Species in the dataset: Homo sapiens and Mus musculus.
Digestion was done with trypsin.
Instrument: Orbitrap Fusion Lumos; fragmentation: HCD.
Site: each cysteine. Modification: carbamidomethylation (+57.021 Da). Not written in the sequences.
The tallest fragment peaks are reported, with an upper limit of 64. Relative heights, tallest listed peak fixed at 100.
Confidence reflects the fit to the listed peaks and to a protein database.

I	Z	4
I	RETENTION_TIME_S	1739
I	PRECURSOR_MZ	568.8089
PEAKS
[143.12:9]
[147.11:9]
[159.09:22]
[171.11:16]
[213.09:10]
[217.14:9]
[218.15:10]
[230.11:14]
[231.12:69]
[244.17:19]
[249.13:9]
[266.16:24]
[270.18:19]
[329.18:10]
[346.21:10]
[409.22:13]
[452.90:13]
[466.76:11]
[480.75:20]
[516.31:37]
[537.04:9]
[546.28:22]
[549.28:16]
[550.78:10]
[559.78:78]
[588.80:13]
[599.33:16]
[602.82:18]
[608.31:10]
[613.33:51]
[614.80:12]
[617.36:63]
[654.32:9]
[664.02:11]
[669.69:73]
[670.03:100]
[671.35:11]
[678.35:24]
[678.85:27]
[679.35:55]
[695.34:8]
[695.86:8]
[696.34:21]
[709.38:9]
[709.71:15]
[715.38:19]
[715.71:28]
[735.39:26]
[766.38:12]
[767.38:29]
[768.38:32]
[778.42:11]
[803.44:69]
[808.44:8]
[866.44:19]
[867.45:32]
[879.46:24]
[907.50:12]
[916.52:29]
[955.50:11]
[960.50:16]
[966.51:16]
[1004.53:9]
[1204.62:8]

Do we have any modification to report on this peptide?
None to report.

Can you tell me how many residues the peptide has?
A total of 19 residues.

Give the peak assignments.
147.11  y1
218.15  y2
346.21  y3
516.31  y5
617.36  y6
803.44  y7
916.52  y8
955.50  y16^2
669.69  y17^3
715.38  y18^3
266.16  b2
613.33  b10^2
409.22  b10^3
678.85  b11^2
452.90  b11^3
735.39  b12^2
709.38  b18^3
329.18  y3-NH3
249.13  b2-NH3
159.09  imm W
670.03  y17^3+i
709.71  b18^3+i
715.71  y18^3+i

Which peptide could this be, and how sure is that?
1. KHPDVVQRQHMLWTGIQAK (confidence 99%)

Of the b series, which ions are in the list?
b2, b10, b11, b12 and b18.

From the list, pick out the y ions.
y1, y2, y3, y5, y6, y7, y8, y16, y17 and y18.

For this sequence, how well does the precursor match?
The calculated value is m/z 568.8087, and the resulting error is +0.3 ppm.